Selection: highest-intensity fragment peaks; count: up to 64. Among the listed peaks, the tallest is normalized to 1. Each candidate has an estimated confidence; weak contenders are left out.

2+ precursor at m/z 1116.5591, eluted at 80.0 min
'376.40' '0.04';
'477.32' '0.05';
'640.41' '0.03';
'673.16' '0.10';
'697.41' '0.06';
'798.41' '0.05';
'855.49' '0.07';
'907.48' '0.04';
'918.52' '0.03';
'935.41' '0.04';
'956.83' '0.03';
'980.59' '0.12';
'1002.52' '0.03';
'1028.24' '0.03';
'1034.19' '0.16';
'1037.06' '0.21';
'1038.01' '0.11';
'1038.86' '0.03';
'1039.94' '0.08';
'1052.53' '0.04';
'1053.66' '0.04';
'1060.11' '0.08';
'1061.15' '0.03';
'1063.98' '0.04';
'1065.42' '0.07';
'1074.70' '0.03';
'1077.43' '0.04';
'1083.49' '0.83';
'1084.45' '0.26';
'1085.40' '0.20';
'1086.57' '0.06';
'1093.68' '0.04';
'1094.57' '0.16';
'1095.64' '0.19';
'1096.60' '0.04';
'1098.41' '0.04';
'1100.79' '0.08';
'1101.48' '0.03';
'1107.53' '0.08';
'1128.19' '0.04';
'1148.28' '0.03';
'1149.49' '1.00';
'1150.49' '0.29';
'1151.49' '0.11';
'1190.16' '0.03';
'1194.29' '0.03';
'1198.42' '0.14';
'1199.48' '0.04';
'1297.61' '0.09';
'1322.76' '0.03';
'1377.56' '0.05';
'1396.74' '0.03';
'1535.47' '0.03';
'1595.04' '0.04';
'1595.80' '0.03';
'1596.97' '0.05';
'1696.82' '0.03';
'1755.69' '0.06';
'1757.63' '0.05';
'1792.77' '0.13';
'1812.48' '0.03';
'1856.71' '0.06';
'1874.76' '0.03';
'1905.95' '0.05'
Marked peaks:
376.40	y1
477.32	y2
640.41	y3
697.41	y4
798.41	y5
855.49	y6
1083.49	y7
1198.42	y8
1297.61	y9
1396.74	y10
1792.77	y13
1905.95	y14
1060.11	y16++
935.41	b8
1034.19	b9
1149.49	b10
1377.56	b11
1535.47	b13
1755.69	b15
1856.71	b16
1065.42	y7-H2O
918.52	b8-NH3
907.48	a8
1107.53	prec-H2O++
1084.45	y7 isotope
1150.49	b10 isotope
1199.48	y8 isotope
Putative peptide: [Acetyl]-AGRLPAC[Nethylmaleimide]VVDC[Nethylmaleimide]GTGYTK[TMT6plex]
ID confidence: very high, 99%
Lower-ranked matches: -
Monoisotopic mass: 2231.0918 Da | Matched intensity: 62% | Bond coverage: 13 of 16 | Protein: Actin-related protein 3 (Actr3, Q99JY9) | Position in protein: 2-18 | Taxon: Mus musculus | Precursor neutral mass: 2231.104 Da

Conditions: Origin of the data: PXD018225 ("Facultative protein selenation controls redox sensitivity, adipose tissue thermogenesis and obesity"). The sample was prepared from Mus musculus. The protease here was trypsin. Fragmentation was carried out by CID, with LTQ Orbitrap Velos as the instrument. MS2 resolution: low (0.5 m/z tolerance).